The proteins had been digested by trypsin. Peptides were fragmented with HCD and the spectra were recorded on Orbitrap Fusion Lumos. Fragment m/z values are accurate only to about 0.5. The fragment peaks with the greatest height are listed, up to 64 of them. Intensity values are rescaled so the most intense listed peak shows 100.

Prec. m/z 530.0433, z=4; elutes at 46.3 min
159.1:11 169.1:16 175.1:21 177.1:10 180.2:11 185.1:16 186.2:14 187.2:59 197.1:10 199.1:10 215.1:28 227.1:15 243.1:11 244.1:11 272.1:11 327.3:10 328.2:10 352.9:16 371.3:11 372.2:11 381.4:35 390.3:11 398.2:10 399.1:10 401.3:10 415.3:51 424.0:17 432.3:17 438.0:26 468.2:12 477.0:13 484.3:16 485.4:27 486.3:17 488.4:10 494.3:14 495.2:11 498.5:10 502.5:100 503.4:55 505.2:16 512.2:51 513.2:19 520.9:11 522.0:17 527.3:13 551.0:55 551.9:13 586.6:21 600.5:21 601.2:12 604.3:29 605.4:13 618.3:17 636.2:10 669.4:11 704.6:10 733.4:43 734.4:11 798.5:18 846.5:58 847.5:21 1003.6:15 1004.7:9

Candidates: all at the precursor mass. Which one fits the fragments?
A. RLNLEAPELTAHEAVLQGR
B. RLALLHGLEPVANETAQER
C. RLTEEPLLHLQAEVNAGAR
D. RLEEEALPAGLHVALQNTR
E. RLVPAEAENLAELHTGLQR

Answer: B
b and y ion matches: 6 for A, 17 for B, 9 for C, 5 for D and 8 for E.

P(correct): 99%
Identified fragments: 175.1 y1; 352.9 b6^2; 381.4 b7^2; 432.3 y3; 438.0 b8^2; 502.5 b9^2; 551.0 b10^2; 600.5 b11^2; 604.3 y5; 605.4 y5 isotope; 636.2 b12^2; 733.4 y6; 734.4 y6 isotope; 847.5 y7; 1003.6 b9; 1004.7 b9 isotope